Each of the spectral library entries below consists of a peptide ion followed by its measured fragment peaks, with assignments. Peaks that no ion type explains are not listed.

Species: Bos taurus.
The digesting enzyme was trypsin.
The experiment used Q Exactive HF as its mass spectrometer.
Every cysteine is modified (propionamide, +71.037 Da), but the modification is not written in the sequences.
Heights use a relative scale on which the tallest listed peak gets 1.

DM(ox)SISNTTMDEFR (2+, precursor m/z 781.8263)
[120.080,0.09](imm F) [175.119,0.27](y1) [263.070,0.59](b2) [322.187,0.20](y2) [332.091,0.47](b3-H2O) [350.102,0.38](b3) [445.174,0.14](b4-H2O) [798.342,0.22](y6) [899.394,0.22](y7) [1013.438,0.31](y8)
[1083.445,0.19](y9-NH3) [1100.465,1.00](y9) [1300.576,0.21](y11)
Est. probability: 99%

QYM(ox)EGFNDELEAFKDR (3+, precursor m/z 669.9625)
[175.119,0.46](y1) [230.078,0.17](internal ND) [264.134,0.23](a2) [277.085,0.18](internal M(ox)E) [290.145,0.19](y2) [318.678,0.23](y5++) [374.190,0.12](y6-H2O++) [418.240,0.27](y3) [422.137,0.64](b3-NH3) [439.740,0.15](y7++)
[495.255,0.15](y8-H2O++) [565.309,0.49](y4) [607.215,0.15](b5-H2O) [618.793,0.23](y10++) [636.345,0.88](y5) [663.958,0.34](precursor-H2O+++) [692.328,0.13](y11++) [720.840,0.59](y12++) [754.280,0.13](b6-H2O) [765.389,1.00](y6)
[776.354,0.18](y13-H2O++) [785.362,0.24](y13++) [858.876,0.23](y14++) [878.476,0.50](y7) [983.360,0.19](b8-H2O) [1007.504,0.23](y8) [1112.401,0.26](b9-H2O) [1122.538,0.22](y9)
Est. probability: 99%

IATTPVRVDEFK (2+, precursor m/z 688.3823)
[102.055,0.26](imm E) [120.081,0.49](imm F) [129.102,0.87](y1-H2O) [130.086,0.54](y1-NH3) [147.112,1.00](y1) [157.133,0.32](a2) [185.128,0.59](b2) [286.174,0.27](b3) [294.181,0.58](y2) [405.214,0.29](y3-H2O)
[596.322,0.36](y10++) [631.840,0.53](y11++) [953.544,0.27](b9) [989.538,0.77](y8) [1082.581,0.41](b10) [1090.587,0.22](y9) [1191.640,0.35](y10) [1229.651,0.34](b11)
Est. probability: 99%

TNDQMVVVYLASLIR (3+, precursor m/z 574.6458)
[136.076,1.00](imm Y) [175.119,0.30](y1) [185.129,0.07](internal LA) [230.077,0.06](internal ND) [235.144,0.10](internal VY-CO) [249.159,0.15](internal YL-CO) [263.138,0.08](internal VY) [277.153,0.07](internal YL) [401.286,0.08](y3) [459.179,0.09](b4)
[488.318,0.48](y4) [559.355,0.96](y5) [590.221,0.10](b5) [672.439,0.49](y6) [689.285,0.26](b6) [771.333,0.08](b7-NH3) [788.357,0.18](b7) [835.502,0.48](y7) [887.428,0.13](b8) [934.574,0.15](y8)
Est. probability: 99%